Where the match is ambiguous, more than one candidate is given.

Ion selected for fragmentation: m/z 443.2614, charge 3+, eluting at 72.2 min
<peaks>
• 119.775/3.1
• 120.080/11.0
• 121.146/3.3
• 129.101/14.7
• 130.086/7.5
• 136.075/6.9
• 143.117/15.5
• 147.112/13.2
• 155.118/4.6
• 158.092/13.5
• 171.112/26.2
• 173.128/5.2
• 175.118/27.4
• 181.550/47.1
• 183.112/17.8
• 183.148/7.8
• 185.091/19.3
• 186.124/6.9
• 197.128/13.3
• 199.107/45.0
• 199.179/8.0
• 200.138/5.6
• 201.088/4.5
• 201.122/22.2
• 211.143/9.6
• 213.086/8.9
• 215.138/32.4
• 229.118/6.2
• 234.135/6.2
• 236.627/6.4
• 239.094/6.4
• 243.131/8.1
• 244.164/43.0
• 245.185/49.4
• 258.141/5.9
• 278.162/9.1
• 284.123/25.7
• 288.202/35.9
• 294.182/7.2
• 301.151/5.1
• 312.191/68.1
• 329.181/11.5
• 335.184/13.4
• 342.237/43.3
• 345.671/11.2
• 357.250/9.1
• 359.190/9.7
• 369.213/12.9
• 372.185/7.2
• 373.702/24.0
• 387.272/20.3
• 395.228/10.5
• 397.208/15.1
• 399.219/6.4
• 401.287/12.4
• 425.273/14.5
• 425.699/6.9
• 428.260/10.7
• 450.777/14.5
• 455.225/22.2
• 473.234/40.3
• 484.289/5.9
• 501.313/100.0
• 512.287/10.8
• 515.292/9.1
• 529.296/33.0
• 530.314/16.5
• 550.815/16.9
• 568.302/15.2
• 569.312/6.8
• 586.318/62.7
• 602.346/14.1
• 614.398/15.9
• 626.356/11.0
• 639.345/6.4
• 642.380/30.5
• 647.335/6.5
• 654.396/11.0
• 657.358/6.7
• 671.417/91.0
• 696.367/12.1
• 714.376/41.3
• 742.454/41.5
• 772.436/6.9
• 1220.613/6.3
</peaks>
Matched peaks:
m/z 158.092: y1-NH3
m/z 175.118: y1
m/z 288.202: y2
m/z 329.181: b7^2+
m/z 372.185: b4
m/z 387.272: y3
m/z 455.225: b5-H2O
m/z 473.234: b5
m/z 484.289: y4-NH3
m/z 501.313: y4
m/z 568.302: b6-H2O
m/z 586.318: b6
m/z 614.398: y5
m/z 639.345: b7-H2O
m/z 654.396: y6-NH3
m/z 657.358: b7
m/z 671.417: y6
m/z 696.367: b8-H2O
m/z 714.376: b8
m/z 742.454: y7
First choice: KDAGTIAGLNVLR
Estimated confidence: near certain
Modified residues: none
Formula: C57H102N18O18
Theoretical neutral mass: 1326.7619 Da
Matched intensity: 37%
Protein match: Heat shock cognate 71 kDa protein (Hspa8, P63017)
Location: 159-171
Organism: Mus musculus
Measured neutral mass: 1326.762 Da
Cleavage: one end was not made by the enzyme
Residues the ladder does not order: K1-G4

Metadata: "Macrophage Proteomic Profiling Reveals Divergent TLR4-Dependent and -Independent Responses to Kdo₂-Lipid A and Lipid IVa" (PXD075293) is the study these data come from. Species of origin: Mus musculus. Conditions of this sample: strain: immortalized bone-marrow-derived macrophages (iBMDM); material: cells; genotype: wild type; treatment: Pam3CSK4 priming then transfected Kdo2-lipid A (double stimulation); time: 6 h priming then 24 h transfection. The protease here was trypsin. Spectra from LTQ Orbitrap Elite, fragmentation method HCD.